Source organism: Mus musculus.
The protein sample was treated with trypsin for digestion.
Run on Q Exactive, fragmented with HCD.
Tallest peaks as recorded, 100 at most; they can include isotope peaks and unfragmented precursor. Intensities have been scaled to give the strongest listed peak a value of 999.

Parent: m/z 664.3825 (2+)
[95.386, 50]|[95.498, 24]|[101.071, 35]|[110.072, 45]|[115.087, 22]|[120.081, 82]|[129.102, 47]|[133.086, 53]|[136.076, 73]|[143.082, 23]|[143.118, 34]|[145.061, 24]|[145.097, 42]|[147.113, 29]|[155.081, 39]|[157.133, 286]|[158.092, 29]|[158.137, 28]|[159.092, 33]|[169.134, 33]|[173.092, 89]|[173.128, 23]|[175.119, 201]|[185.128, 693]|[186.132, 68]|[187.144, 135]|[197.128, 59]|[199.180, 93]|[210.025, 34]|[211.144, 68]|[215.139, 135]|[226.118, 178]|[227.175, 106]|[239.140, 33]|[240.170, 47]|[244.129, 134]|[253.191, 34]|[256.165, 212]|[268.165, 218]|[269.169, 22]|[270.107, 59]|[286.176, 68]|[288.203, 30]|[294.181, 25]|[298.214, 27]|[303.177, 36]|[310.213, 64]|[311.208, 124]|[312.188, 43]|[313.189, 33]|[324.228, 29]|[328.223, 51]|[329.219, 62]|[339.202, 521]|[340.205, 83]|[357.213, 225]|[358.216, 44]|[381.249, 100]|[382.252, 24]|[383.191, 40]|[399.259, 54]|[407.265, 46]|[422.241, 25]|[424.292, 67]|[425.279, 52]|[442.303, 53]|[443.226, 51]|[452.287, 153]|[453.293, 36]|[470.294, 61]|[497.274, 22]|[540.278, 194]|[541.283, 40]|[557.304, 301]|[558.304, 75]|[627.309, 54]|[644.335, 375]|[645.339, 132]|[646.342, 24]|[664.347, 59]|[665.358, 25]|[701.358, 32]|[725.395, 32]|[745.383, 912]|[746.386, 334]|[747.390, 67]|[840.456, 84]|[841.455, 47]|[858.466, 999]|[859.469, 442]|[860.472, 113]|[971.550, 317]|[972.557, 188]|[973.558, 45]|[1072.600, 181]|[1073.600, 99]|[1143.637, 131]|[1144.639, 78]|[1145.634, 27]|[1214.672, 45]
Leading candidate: IAATILTSPD[Carbamidomethyl]LR [75%]
Observed mass: 1326.750 Da
Peak identities: internal AA-CO 115.087 | internal AA 143.082 | internal AT-CO 145.097 | internal AT-H2O 155.081 | a2 157.133 | y1-NH3 158.092 | a2 13C 158.137 | internal AT 173.092 | y1 175.119 | b2 185.128 | b2 13C 186.132 | internal TI-CO 187.144 | internal TI-H2O 197.128 | internal IL-CO 199.180 | internal TI 215.139 | internal AAT-H2O 226.118 | internal IL 227.175 | internal AAT 244.129 | b3 256.165 | internal ATI-H2O 268.165 | internal ATI-H2O 13C 269.169 | internal PD[Carbamidomethyl] 270.107 | internal ATI 286.176 | y2 288.203 | internal TIL-H2O 310.213 | internal TIL 328.223 | a4 329.219 | b4-H2O 339.202 | b4-H2O 13C 340.205 | b4 357.213 | b4 13C 358.216 | internal PD[Carbamidomethyl]L 383.191 | internal ATIL 399.259 | a5 442.303 | y3-NH3 443.226 | b5-H2O 452.287 | b5-H2O 13C 453.293 | b5 470.294 | y4-NH3 540.278 | y4-NH3 13C 541.283 | y4 557.304 | y4 13C 558.304 | y5-NH3 627.309 | y5 644.335 | y5 13C 645.339 | y5 13C2 646.342 | y6 745.383 | y6 13C 746.386 | y6 13C2 747.390 | y7-H2O 840.456 | y7-H2O 13C 841.455 | y7 858.466 | y7 13C 859.469 | y7 13C2 860.472 | y8 971.550 | y8 13C 972.557 | y8 13C2 973.558 | y9 1072.600 | y9 13C 1073.600 | y10 1143.637 | y10 13C 1144.639 | y10 13C2 1145.634 | y11 1214.672